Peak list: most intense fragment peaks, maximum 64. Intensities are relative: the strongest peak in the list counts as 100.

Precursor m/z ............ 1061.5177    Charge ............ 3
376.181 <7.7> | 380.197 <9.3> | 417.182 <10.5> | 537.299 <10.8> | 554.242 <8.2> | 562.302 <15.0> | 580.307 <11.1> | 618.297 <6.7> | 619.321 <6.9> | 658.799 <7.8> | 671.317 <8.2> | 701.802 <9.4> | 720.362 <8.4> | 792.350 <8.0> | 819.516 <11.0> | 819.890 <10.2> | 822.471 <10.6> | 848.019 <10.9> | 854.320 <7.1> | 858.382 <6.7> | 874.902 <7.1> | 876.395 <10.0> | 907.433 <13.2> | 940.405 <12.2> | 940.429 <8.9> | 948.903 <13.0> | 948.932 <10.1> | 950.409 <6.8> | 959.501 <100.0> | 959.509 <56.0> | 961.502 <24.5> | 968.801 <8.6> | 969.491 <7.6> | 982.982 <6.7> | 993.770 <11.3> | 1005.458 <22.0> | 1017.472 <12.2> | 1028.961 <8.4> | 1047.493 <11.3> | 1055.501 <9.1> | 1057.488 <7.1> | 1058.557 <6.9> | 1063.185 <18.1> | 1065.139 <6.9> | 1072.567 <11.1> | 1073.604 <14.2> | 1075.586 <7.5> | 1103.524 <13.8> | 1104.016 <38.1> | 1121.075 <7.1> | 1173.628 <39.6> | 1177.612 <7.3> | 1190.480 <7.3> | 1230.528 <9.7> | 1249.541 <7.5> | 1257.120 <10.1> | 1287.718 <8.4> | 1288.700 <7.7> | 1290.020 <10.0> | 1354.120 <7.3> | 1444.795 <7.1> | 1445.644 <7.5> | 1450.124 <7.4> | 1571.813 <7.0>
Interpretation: NFPPSQDASGDLYTTSSQLTLPATQC[+71.0371]LAGK
Match confidence: 0.60
Alternative assignments: none
Annotated peaks:
- 562.302: y5
- 671.317: b6
- 959.501: y9
- 1055.501: precursor-H2O(3+)
- 1072.567: y10
- 1173.628: y11
- 1571.813: y15-NH3

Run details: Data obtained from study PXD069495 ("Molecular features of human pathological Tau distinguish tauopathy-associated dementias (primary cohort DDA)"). The sample is from Homo sapiens. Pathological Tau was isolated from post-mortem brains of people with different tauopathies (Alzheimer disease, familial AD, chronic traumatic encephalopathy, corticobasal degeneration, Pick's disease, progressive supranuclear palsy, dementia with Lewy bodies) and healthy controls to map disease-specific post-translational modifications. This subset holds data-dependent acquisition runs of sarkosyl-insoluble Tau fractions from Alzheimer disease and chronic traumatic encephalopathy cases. Experimental condition: material: cerebral cortex; clinical group: Alzheimer disease; extract: sarkosyl-insoluble fraction. The proteins had been digested by trypsin. Data acquired on timsTOF Pro.